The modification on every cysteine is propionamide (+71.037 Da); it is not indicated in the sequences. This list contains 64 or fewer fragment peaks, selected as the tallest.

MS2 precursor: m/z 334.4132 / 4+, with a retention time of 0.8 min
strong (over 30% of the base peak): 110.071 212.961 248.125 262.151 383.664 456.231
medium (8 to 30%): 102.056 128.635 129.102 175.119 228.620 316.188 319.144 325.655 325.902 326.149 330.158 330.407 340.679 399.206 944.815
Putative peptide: DRNHNEIGHSR
Assignment confidence: 99%
Modifications: none
Formula: C52H83N23O19
Calculated mass: 1333.6236 Da
Precursor mass error: +0.1 ppm
Matched intensity: 64%
Bonds covered: 6 of 10
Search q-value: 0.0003
Protein: Sideroflexin-2 (SFXN2, Q5EA43)
Observed mass: 1333.624 Da
Order not shown by the fragments: D1-N5
Interpreted peaks: [(175.119, "y1"), (262.151, "y2"), (399.206, "y3"), (456.231, "y4"), (228.620, "y4^2+"), (319.144, "b5^2+"), (383.664, "b6^2+"), (340.679, "y6-18^2+"), (330.158, "precursor-17^4+"), (102.056, "imm. E"), (110.071, "imm. H"), (330.407, "precursor-17^4+ isotope")]

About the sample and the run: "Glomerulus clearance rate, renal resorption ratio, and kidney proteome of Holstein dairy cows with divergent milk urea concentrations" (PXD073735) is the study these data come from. Organism(s): Bos taurus. Sample details: strain: German Holstein; material: kidney cortex and medulla; medium: total mixed ration, 15% crude protein. Enzyme used for proteolysis: trypsin. Instrument = Q Exactive HF.